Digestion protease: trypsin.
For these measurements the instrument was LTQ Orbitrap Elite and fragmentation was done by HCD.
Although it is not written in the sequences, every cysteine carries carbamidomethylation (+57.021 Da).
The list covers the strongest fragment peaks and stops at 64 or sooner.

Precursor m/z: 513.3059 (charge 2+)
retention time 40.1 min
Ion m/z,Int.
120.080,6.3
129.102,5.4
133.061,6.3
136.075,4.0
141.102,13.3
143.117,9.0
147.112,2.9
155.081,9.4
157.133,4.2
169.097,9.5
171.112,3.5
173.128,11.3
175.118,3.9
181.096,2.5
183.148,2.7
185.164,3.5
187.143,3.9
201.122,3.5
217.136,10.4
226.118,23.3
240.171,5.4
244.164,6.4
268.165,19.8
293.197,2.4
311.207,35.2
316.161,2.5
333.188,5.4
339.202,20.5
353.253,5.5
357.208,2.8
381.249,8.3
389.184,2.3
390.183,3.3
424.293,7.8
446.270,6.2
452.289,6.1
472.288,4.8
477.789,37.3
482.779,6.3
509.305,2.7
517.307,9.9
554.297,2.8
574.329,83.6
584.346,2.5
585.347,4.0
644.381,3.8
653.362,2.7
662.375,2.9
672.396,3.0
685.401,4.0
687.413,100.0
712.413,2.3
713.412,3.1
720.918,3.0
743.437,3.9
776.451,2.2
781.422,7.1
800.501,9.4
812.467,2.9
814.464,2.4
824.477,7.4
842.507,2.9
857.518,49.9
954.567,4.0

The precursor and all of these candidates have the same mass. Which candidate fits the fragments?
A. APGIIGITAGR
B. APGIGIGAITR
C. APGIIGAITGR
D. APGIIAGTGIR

Option C. Matches (b and y ions) = 13 for A, 11 for B, 15 for C and 12 for D.

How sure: 0.99
Peak identities: 141.102 a2; 143.117 internal-GI-CO; 155.081 internal-PG; 169.097 b2; 171.112 internal-GI; 175.118 y1; 226.118 b3; 268.165 internal-PGI; 311.207 a4; 316.161 y3-NH3; 333.188 y3; 339.202 b4; 381.249 internal-PGII; 424.293 a5; 446.270 y4; 452.289 b5; 477.789 y10^2; 509.305 b6; 517.307 y5; 574.329 y6; 687.413 y7; 800.501 y8; 857.518 y9; 954.567 y10